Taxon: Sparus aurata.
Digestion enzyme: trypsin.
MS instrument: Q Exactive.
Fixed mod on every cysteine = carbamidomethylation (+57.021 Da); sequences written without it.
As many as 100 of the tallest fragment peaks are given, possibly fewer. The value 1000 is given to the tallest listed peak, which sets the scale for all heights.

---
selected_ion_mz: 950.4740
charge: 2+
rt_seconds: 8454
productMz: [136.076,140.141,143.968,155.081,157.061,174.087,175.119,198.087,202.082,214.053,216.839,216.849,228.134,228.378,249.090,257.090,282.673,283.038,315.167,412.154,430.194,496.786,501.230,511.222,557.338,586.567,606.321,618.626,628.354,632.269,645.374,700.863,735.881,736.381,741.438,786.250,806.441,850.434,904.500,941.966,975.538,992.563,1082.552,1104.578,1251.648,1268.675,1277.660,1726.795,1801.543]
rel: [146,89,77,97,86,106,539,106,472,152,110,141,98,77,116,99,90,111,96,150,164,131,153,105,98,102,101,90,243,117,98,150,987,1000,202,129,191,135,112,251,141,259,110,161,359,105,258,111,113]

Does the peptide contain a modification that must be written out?
Modifications to report: none.

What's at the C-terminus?
Arginine, R.

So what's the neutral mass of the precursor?
From (m/z − 1.00728) × 2 we get 1898.933 Da.

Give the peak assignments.
y1 (175.119), y5 (645.374), y8 (992.563), y8++ (496.786), y10 (1268.675), y12++ (735.881), b2 (202.082), b3 (315.167), b4 (430.194), b5 (501.230), b6 (632.269), y5-NH3 (628.354), y6-NH3 (741.438), y7-NH3 (904.500), y8-NH3 (975.538), y9-NH3 (1104.578), y10-NH3 (1251.648), a2 (174.087), parent-NH3++ (941.966), NI internal (228.134), FEAY internal (511.222), immonium Y (136.076), y12++ M+1 (736.381)

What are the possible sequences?
SNIDAMFEAYISNLRR [almost certain, 99%]

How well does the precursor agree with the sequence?
The theoretical m/z is 950.4727, which gives an error of +1.3 ppm.